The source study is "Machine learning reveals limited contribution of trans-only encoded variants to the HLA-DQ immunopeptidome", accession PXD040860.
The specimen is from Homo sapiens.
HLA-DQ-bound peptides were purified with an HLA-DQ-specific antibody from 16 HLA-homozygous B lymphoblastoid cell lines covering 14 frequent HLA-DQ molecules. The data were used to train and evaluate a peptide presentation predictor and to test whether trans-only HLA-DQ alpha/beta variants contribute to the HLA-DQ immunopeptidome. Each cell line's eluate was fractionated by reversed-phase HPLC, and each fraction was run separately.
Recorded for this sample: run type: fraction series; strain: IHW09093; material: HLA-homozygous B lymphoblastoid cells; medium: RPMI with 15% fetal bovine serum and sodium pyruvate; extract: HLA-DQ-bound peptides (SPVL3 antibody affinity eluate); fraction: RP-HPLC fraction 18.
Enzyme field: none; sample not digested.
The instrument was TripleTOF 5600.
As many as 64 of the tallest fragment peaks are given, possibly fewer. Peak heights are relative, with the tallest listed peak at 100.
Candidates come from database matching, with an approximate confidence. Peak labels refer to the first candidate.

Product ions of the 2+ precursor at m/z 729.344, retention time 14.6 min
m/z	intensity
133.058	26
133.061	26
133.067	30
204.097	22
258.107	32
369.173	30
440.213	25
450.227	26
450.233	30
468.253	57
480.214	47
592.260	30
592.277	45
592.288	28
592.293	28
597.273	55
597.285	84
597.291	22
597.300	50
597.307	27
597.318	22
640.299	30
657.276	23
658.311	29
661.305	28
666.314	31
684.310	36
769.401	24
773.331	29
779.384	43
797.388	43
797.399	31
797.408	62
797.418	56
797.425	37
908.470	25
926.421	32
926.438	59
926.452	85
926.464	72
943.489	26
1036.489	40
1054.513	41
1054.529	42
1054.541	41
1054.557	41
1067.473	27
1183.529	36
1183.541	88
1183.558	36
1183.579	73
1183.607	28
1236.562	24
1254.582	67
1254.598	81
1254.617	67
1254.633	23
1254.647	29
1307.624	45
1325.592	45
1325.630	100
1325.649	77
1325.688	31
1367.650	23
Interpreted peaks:
- y1, 133.061
- y2, 204.097
- b3, 369.173
- b4, 468.253
- b5, 597.285
- b6, 684.310
- b7, 797.408
- b8, 926.452
- b9, 1054.513
- b10, 1183.541
- b10^2, 592.277
- b11, 1254.582
- b12, 1325.630
- y3-NH3, 258.107
- b4-H2O, 450.233
- b6-H2O, 666.314
- b7-H2O, 779.384
- b9-H2O, 1036.489
- b11-H2O, 1236.562
- b12-H2O, 1307.624
- a7, 769.401
Assignment: [Gln->pyro-Glu]-QEKVESLEQEAAN
Match confidence: very strong
Other contenders: none close
Mods: cyclisation to pyroglutamate on the N-terminus | Elemental formula: C60H96N16O26 | Matched intensity: 38% | Bonds covered: 10 of 12 | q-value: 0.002 | From protein: Amyloid-beta precursor protein (APP, P05067) | Residues: 436-448 | Measured neutral mass: 1456.673 Da